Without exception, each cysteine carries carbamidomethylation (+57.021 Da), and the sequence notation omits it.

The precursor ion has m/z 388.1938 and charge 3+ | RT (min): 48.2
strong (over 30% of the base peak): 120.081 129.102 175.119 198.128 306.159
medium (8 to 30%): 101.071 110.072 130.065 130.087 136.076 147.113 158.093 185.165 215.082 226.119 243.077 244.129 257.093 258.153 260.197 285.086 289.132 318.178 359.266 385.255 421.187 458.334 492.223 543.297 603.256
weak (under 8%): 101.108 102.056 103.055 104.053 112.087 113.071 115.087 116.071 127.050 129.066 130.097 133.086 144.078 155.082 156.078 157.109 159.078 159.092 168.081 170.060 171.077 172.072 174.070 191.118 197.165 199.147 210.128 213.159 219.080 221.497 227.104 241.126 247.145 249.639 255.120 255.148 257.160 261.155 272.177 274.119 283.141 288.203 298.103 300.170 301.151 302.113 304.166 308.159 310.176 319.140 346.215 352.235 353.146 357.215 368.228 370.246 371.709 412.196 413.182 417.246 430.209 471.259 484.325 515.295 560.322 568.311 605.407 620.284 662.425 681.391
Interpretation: KDWLQADMR, secure
Modified residues: none
Chemical formula: C50H79N15O15S
Precursor error: -0.4 ppm
Share of listed intensity explained: 39%
Taxon: Homo sapiens
Order taken from the database: K1-D2
Fragment assignments: 101.07 (imm(Q)); 101.11 (a1+); 104.05 (imm(M)); 112.09 (imm(R-NH3)); 157.11 (y1-H2O+); 158.09 (y1-NH3+); 159.09 (imm(W)); 175.12 (y1+); 226.12 (b2-H2O+); 227.10 (b2-NH3+); 244.13 (b2+); 289.13 (y2-NH3+); 306.16 (y2+); 412.20 (b3-H2O+); 413.18 (b3-NH3+); 421.19 (y3+); 430.21 (b3+); 492.22 (y4+); 515.30 (a4+); 543.30 (b4+); 603.26 (y5-NH3+); 620.28 (y5+)

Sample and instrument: Organism of origin: Homo sapiens. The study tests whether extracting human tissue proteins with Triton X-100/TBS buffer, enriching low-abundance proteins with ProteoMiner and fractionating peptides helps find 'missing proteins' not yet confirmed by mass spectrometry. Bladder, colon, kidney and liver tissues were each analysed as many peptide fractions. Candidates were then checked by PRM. Sample details: material: colon tissue; method: LC-MS/MS, Q Exactive HF. Proteins were proteolysed with trypsin. How were the ions fragmented? By HCD.